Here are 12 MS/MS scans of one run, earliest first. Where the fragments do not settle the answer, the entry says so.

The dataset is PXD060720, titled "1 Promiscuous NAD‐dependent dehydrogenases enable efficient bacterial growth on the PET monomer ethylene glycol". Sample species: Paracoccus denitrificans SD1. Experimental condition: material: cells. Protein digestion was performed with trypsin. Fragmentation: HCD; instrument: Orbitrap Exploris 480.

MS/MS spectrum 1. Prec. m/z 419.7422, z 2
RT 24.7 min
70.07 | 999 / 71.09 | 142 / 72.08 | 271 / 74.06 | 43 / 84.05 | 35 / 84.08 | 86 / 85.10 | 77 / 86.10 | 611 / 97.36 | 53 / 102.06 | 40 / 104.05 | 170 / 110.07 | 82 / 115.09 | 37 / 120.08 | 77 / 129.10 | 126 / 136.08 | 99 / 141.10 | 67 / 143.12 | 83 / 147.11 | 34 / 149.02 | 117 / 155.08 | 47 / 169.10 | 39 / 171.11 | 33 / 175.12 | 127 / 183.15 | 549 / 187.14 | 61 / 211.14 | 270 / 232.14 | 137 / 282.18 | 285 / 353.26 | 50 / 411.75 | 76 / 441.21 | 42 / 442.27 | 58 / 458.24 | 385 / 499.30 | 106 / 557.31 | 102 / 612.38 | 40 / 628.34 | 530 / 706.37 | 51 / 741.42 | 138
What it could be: {"PLAVPEGR": 0.99}
Matched peaks:
* 175.12 = y1
* 232.14 = y2
* 458.24 = y4
* 557.31 = y5
* 628.34 = y6
* 741.42 = y7
* 211.14 = b2
* 282.18 = b3
* 441.21 = y4-NH3
* 183.15 = a2
* 143.12 = internal AV-CO
* 171.11 = internal AV
* 70.07 = immonium P
* 72.08 = immonium V
* 84.05 = immonium E-H2O
* 86.10 = immonium L/I
* 102.06 = immonium E

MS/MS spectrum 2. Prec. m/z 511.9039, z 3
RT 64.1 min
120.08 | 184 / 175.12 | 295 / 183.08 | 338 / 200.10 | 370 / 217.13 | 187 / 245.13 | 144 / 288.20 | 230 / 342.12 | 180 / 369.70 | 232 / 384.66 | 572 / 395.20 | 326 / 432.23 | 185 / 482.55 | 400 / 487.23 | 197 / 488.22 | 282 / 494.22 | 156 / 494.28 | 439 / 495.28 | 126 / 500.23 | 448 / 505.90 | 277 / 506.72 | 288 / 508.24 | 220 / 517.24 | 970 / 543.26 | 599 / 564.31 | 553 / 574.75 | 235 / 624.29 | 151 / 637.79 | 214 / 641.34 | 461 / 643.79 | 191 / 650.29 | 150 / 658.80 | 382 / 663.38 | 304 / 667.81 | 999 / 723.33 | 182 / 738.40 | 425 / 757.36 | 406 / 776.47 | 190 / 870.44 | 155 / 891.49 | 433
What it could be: {"AQSVDSGLPFVYGR with a calcium ion in place of two protons (+37.947 Da) (unlocalised)": 0.90}
Matched peaks:
* 175.12 = y1
* 395.20 = y3
* 494.28 = y4
* 641.34 = y5
* 738.40 = y6
* 369.70 = y6 2+
* 574.75 = y10 2+
* 624.29 = y11 2+
* 667.81 = y12 2+
* 488.22 = y13 3+
* 200.10 = b2
* 658.80 = y12-H2O 2+
* 723.33 = y13-NH3 2+
* 183.08 = b2-NH3
* 505.90 = precursor-H2O 3+
* 217.13 = internal PF-CO
* 245.13 = internal PF
* 120.08 = immonium F

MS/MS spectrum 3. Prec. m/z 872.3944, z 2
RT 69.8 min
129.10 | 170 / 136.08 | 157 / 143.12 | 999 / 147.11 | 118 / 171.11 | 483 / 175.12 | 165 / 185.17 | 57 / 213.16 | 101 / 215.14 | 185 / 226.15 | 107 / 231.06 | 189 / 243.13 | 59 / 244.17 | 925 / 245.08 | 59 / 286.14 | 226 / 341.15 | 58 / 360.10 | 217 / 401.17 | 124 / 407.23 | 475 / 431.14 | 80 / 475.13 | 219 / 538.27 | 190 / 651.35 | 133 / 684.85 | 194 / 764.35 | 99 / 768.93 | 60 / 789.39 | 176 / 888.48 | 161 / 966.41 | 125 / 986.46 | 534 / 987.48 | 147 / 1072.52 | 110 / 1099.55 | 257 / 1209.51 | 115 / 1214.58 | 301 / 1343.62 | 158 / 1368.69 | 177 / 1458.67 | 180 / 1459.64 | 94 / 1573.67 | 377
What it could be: {"AVDDEDLN[Deamidated]GYLMYPK": 0.95}
Matched peaks:
* 147.11 = y1
* 244.17 = y2
* 407.23 = y3
* 538.27 = y4
* 651.35 = y5
* 986.46 = y8
* 1099.55 = y9
* 1214.58 = y10
* 1343.62 = y11
* 1573.67 = y13
* 171.11 = b2
* 286.14 = b3
* 401.17 = b4
* 129.10 = y1-H2O
* 226.15 = y2-H2O
* 143.12 = a2
* 231.06 = internal DD
* 245.08 = internal DE
* 360.10 = internal DDE
* 475.13 = internal DDED
* 136.08 = immonium Y

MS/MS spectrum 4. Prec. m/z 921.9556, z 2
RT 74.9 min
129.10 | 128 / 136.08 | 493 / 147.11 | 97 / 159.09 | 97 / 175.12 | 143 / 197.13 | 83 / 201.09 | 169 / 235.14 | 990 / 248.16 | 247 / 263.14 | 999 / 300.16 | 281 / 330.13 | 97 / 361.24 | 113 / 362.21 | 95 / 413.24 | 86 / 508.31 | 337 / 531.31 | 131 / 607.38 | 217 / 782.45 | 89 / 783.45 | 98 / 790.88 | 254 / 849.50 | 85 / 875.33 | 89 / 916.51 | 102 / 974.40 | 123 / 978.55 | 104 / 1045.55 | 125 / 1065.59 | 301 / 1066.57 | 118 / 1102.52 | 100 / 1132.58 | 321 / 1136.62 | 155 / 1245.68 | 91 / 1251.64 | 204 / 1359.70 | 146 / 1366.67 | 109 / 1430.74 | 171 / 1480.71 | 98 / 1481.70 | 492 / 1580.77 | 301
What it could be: {"YVVN[Deamidated]DDASEEIVFITK": 0.90}
Matched peaks:
* 147.11 = y1
* 248.16 = y2
* 361.24 = y3
* 508.31 = y4
* 607.38 = y5
* 849.50 = y7
* 978.55 = y8
* 1065.59 = y9
* 1136.62 = y10
* 1251.64 = y11
* 1366.67 = y12
* 1481.70 = y13
* 1580.77 = y14
* 790.88 = y14 2+
* 263.14 = b2
* 362.21 = b3
* 129.10 = y1-H2O
* 235.14 = a2
* 330.13 = internal VN[Deamidated]D
* 136.08 = immonium Y

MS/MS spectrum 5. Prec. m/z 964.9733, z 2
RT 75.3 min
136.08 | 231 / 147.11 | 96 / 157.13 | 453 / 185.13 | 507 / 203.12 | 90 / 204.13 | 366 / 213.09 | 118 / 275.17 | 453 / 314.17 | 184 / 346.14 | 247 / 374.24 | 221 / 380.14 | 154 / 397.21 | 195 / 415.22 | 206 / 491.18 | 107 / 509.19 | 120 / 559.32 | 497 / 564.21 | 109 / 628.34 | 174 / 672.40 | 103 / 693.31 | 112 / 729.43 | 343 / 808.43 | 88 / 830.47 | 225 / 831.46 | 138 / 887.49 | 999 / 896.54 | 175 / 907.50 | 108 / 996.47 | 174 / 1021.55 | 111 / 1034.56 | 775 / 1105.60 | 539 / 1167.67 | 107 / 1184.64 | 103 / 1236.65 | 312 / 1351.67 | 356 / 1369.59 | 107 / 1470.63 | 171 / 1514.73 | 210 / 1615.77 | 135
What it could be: {"ALETYDMAFGTGLGQVAGK": 0.99}
Matched peaks:
* 147.11 = y1
* 204.13 = y2
* 275.17 = y3
* 374.24 = y4
* 559.32 = y6
* 672.40 = y7
* 729.43 = y8
* 830.47 = y9
* 887.49 = y10
* 1034.56 = y11
* 1105.60 = y12
* 1236.65 = y13
* 1351.67 = y14
* 1514.73 = y15
* 1615.77 = y16
* 185.13 = b2
* 314.17 = b3
* 415.22 = b4
* 693.31 = b6
* 397.21 = b4-H2O
* 157.13 = a2
* 380.14 = internal TYD
* 509.19 = internal ETYD
* 136.08 = immonium Y

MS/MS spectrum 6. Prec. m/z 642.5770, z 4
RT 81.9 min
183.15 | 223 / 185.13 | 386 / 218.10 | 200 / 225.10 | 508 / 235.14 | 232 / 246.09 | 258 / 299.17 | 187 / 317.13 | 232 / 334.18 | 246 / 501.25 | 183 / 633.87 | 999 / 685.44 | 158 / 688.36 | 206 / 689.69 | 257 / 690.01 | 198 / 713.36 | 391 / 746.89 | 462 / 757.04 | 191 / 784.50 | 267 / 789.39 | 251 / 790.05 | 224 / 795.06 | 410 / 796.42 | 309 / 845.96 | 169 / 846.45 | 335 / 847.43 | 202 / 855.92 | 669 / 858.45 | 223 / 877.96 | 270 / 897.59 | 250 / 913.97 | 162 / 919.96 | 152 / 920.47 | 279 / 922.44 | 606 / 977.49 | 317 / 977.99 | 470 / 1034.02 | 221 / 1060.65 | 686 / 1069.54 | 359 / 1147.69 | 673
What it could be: {"ALNMALDKPALIEAVYQGNAEVAK plus a calcium ion in place of two protons (+37.947 Da), site not determined": 0.40, "anything else": 0.60}
Matched peaks:
* 688.36 = y7
* 855.92 = y16 2+
* 919.96 = y17 2+
* 977.49 = y18 2+
* 1034.02 = y19 2+
* 689.69 = y19 3+
* 1069.54 = y20 2+
* 713.36 = y20 3+
* 757.04 = y21 3+
* 795.06 = y22 3+
* 185.13 = b2
* 299.17 = b3
* 501.25 = b5
* 317.13 = internal NMA
* 334.18 = internal AVY
* 920.47 = y17 2+ 13C
* 977.99 = y18 2+ 13C

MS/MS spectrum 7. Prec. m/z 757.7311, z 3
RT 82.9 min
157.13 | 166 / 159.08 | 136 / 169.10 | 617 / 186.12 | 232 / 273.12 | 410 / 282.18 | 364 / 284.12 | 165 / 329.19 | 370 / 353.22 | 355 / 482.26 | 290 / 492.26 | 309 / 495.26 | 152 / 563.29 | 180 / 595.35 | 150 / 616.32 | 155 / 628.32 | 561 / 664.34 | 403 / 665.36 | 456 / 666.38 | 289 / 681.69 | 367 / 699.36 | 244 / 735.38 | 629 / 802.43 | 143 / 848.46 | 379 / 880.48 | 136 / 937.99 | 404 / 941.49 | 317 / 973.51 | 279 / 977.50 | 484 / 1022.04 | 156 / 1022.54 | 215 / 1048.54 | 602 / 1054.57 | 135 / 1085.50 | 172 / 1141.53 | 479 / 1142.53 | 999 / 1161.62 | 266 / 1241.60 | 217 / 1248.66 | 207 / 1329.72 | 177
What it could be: {"IDPAN[Deamidated]GVIEIGHIEIAPPMQR": 0.99}
Matched peaks:
* 628.32 = y5
* 699.36 = y6
* 941.49 = y8
* 1054.57 = y9
* 1248.66 = y11
* 802.43 = y14 2+
* 880.48 = y16 2+
* 937.99 = y17 2+
* 973.51 = y18 2+
* 1022.04 = y19 2+
* 681.69 = y19 3+
* 616.32 = y11-NH3 2+
* 282.18 = internal IAP
* 284.12 = internal DPA
* 1022.54 = y19 2+ 13C

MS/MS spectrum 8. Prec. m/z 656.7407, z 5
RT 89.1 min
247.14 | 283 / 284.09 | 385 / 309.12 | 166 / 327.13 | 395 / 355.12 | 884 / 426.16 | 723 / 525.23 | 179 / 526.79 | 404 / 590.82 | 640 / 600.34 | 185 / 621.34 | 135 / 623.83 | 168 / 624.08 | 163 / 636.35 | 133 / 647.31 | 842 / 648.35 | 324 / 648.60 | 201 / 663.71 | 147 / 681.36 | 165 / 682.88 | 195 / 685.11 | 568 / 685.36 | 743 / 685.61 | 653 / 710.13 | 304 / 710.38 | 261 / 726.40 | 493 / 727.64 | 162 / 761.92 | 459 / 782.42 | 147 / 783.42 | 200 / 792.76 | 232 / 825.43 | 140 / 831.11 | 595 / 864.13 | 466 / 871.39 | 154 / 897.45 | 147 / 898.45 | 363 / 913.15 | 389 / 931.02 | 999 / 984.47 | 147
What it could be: {"EN[Deamidated]GAAVFVDYSHKPGALASALQSLRPHVMGR": 0.90}
Matched peaks:
* 526.79 = y9 2+
* 590.82 = y10 2+
* 682.88 = y12 2+
* 726.40 = y13 2+
* 761.92 = y14 2+
* 931.02 = y18 2+
* 663.71 = y19 3+
* 792.76 = y22 3+
* 831.11 = y23 3+
* 864.13 = y24 3+
* 913.15 = y25 3+
* 284.09 = b3-H2O
* 355.12 = b4-H2O
* 426.16 = b5-H2O
* 525.23 = b6-H2O
* 247.14 = internal VF

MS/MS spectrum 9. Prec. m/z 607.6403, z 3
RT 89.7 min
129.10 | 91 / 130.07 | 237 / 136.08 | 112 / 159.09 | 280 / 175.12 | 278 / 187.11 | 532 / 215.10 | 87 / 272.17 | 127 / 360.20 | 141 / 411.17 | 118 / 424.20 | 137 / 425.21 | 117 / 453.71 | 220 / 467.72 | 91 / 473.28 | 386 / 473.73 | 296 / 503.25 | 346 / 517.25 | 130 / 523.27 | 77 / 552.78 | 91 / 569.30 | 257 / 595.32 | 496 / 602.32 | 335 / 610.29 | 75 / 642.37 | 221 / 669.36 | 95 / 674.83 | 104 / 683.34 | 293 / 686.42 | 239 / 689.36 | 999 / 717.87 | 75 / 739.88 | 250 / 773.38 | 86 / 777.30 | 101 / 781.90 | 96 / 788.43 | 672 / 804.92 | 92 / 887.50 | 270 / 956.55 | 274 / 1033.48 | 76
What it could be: {"DVQLPETIVVSELANR + a calcium ion in place of two protons (+37.947 Da) (site open)": 0.90}
Matched peaks:
* 175.12 = y1
* 360.20 = y3
* 473.28 = y4
* 602.32 = y5
* 689.36 = y6
* 788.43 = y7
* 887.50 = y8
* 683.34 = y12 2+
* 739.88 = y13 2+
* 569.30 = y15 3+
* 215.10 = b2
* 1033.48 = b9
* 674.83 = y12-NH3 2+
* 187.11 = a2

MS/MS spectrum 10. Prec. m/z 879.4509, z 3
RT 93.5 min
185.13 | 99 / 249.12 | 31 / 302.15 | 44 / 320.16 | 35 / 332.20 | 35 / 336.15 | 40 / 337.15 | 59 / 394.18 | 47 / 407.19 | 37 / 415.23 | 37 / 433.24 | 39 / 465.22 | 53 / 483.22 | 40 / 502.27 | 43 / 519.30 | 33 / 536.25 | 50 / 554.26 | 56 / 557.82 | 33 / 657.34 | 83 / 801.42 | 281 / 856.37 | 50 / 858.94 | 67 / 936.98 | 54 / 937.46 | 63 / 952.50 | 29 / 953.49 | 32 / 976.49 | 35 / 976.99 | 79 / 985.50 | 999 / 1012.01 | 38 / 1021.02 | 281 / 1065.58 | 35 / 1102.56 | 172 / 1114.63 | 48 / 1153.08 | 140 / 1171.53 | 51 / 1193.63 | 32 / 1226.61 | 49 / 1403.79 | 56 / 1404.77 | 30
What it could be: {"IAFTYAPGVN[Deamidated]GSVEDIAGVLSENRR": 0.90}
Matched peaks:
* 1114.63 = y10
* 557.82 = y10 2+
* 801.42 = y15 2+
* 858.94 = y16 2+
* 936.98 = y18 2+
* 985.50 = y19 2+
* 1021.02 = y20 2+
* 1102.56 = y21 2+
* 1153.08 = y22 2+
* 1226.61 = y23 2+
* 185.13 = b2
* 332.20 = b3
* 433.24 = b4
* 976.49 = y19-H2O 2+
* 976.99 = y19-NH3 2+
* 1012.01 = y20-H2O 2+
* 415.23 = b4-H2O
* 249.12 = internal FT
* 302.15 = internal AFT-H2O
* 320.16 = internal AFT
* 336.15 = internal TYA
* 483.22 = internal AFTY

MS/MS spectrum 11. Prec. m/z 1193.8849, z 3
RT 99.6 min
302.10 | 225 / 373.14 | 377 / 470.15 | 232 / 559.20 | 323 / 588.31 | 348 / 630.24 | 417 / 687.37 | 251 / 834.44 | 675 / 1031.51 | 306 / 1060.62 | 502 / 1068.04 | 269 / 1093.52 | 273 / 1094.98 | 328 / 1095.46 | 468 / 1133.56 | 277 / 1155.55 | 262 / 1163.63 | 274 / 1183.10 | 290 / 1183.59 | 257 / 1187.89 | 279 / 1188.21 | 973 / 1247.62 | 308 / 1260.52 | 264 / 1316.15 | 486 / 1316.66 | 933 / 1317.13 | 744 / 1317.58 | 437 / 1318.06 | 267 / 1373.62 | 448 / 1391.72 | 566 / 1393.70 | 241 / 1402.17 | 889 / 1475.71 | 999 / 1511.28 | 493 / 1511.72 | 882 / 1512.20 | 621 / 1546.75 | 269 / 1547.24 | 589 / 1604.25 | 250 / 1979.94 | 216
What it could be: {"N[Deamidated]GEADAAFGDHEVMRPFVEDSEDLIFVGEQVR": 0.98}
Matched peaks:
* 588.31 = y5
* 687.37 = y6
* 834.44 = y7
* 1060.62 = y9
* 1391.72 = y12
* 1068.04 = y18 2+
* 1133.56 = y19 2+
* 1183.10 = y20 2+
* 1247.62 = y21 2+
* 1316.15 = y22 2+
* 1402.17 = y24 2+
* 1475.71 = y25 2+
* 1546.75 = y27 2+
* 1604.25 = y28 2+
* 1093.52 = y29 3+
* 302.10 = b3
* 373.14 = b4
* 559.20 = b6
* 630.24 = b7
* 1094.98 = b20 2+
* 1260.52 = b23 2+
* 470.15 = b5-H2O
* 1187.89 = precursor-H2O 3+
* 1188.21 = precursor-NH3 3+
* 1316.66 = y22 2+ 13C
* 1547.24 = y27 2+ 13C

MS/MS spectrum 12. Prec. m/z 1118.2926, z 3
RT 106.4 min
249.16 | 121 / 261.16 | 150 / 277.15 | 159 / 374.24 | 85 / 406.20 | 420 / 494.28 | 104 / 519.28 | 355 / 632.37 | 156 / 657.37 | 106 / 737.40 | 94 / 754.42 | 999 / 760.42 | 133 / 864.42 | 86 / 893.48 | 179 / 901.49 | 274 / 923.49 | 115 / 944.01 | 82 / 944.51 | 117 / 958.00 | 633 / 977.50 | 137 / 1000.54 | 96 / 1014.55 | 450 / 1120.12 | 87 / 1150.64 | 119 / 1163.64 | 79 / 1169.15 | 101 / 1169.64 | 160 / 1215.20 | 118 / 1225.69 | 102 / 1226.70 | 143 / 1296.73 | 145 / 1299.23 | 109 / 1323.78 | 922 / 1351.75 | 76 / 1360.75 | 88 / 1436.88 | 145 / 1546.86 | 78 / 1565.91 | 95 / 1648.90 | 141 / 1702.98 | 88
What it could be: {"LYELIQYKPTTAQVHEIPLVIFPPWINK at M+2": 0.99}
Matched peaks:
* 261.16 = y2
* 374.24 = y3
* 657.37 = y5
* 754.42 = y6
* 901.49 = y7
* 1323.78 = y11
* 1436.88 = y12
* 1565.91 = y13
* 1702.98 = y14
* 1150.64 = y20 2+
* 277.15 = b2
* 406.20 = b3
* 519.28 = b4
* 632.37 = b5
* 760.42 = b6
* 923.49 = b7
* 1648.90 = b14
* 893.48 = b15 2+
* 958.00 = b16 2+
* 1014.55 = b17 2+
* 1169.15 = b20 2+
* 1225.69 = b21 2+
* 1299.23 = b22 2+
* 737.40 = y6-NH3
* 1351.75 = y23-NH3 2+
* 249.16 = a2
* 494.28 = internal PPWI
* 1169.64 = b20 2+ 13C